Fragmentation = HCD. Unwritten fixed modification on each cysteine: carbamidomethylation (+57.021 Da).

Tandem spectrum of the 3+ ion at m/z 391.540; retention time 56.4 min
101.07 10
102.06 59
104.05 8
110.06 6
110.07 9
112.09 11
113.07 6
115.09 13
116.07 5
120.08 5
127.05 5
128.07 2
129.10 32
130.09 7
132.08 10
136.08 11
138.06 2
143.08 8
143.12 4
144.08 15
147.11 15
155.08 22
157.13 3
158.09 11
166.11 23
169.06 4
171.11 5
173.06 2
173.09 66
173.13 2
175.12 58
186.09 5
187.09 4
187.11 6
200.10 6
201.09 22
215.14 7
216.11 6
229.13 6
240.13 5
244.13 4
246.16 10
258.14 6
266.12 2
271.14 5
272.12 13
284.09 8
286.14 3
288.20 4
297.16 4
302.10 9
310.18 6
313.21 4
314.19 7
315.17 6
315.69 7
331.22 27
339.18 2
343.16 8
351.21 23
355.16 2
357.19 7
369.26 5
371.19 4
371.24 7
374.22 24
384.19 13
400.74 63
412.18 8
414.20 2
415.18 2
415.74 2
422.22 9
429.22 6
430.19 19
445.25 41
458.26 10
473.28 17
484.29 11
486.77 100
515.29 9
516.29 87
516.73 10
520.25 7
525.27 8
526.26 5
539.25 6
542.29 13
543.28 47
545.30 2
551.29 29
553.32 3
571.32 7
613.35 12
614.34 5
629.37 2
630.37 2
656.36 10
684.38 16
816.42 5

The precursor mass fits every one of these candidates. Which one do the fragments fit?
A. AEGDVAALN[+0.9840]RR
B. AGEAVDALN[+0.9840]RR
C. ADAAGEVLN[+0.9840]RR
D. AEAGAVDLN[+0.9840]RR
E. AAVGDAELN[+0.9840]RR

The answer is A, AEGDVAALN[+0.9840]RR.

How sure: 99%
Interpreted peaks:
- 486.77: y9(2+)
- 173.09: a2
- 400.74: y7(2+)
- 102.06: Imm-E
- 175.12: y1
- 551.29: y10(2+)
- 331.22: y2
- 351.21: y6(2+)
- 166.11: y2(2+)
- 201.09: b2
- 684.38: y6-NH3
- 542.29: y10-H2O(2+)
- 272.12: GDV internal
- 613.35: y5-NH3
- 112.09: Imm-R-NH3
- 158.09: y1-NH3
- 458.26: y8(2+)
- 302.10: EGD internal
- 284.09: EGD-H2O internal
- 343.16: GDVA internal
- 315.69: y5(2+)
- 314.19: y2-NH3
- 429.22: y3-NH3
- 313.21: y2-H2O
- 286.14: DVA internal
- 630.37: y5